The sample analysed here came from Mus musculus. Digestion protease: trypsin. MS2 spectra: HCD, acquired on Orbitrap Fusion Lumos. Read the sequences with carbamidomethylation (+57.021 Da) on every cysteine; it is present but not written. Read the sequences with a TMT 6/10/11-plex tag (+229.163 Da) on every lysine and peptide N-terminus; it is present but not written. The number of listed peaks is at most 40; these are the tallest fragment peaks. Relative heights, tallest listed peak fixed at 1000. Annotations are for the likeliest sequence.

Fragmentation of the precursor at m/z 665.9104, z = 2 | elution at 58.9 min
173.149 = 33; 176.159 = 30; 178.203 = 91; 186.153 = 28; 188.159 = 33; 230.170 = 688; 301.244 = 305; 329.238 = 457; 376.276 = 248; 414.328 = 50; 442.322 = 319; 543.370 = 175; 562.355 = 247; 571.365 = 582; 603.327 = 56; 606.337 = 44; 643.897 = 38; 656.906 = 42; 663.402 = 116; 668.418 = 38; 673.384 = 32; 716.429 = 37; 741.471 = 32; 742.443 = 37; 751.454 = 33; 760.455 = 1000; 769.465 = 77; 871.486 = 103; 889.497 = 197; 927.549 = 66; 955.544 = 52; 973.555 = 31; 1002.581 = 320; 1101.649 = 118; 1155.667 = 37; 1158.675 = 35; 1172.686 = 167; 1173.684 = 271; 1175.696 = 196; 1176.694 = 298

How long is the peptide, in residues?
7 residues.

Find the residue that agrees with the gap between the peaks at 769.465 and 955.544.
That is a gap of 186.079, so it matches tryptophan (W) (residue mass 186.079).

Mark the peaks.
376.276: y1 +K
562.355: y2 +W
663.402: y3 +T
760.455: y4 +P
889.497: y5 +E
1002.581: y6 +L
329.238: b1 +V
442.322: b2 +L
571.365: b3 +E
668.418: b4 +P
769.465: b5 +T
955.544: b6 +W
742.443: y4-H2O
871.486: y5-H2O
751.454: b5-H2O
301.244: a1
414.328: a2
543.370: a3
741.471: a5
927.549: a6
656.906: prec-H2O++
230.170: whole tag

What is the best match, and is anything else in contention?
{"VLEPTWK": 0.99}

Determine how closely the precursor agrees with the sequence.
Error 0.0 ppm vs. calculated m/z 665.9104.

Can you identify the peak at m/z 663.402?
You are looking at y3 at m/z 663.402, which corresponds to the last 3 residues (TWK), charge 1+.

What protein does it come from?
Thiol S-methyltransferase TMT1B (Tmt1b, Q9DD20), residues 190 to 196.

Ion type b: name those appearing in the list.
b1, b2, b3, b4, b5 and b6.